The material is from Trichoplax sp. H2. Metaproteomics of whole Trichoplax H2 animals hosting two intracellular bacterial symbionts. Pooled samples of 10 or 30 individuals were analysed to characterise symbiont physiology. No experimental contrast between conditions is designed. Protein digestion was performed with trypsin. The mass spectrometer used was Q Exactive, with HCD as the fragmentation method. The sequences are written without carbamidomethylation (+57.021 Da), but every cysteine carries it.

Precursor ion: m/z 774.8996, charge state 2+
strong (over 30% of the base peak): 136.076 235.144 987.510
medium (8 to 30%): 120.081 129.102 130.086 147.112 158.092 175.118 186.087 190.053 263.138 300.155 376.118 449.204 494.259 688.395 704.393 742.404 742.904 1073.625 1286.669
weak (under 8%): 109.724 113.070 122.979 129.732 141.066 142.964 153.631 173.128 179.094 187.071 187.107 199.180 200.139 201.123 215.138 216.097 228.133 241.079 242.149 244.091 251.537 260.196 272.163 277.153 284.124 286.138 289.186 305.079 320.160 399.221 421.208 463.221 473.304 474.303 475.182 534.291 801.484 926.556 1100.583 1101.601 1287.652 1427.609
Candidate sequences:
- YVGEIPADTESLVR - firm, 99%
PTMs: none; Calculated monoisotopic mass: 1547.7831 Da; Intensity explained: 58%; Bonds covered: 7 of 13; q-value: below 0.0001; From protein: Uncharacterized protein (TRIADDRAFT_25073, B3RWW6); Measured neutral mass: 1547.785 Da; Order not fixed by the main ion series: Y1-V2, P6-D8, T9-E10, S11-V13
Assigned peaks: 987.51 is y9; 235.14 is a2; 136.08 is imm. Y; 263.14 is b2; 449.20 is b4; 1286.67 is y12; 300.16 is int. GEI; 158.09 is y1-NH3; 175.12 is y1; 494.26 is y9++; 704.39 is y6; 320.16 is b3; 286.14 is int. VGE; 201.12 is int. SL; 187.07 is int. GE; 173.13 is int. SL-CO; 474.30 is y4; 399.22 is int. VGEI; 421.21 is a4; 284.12 is int. PAD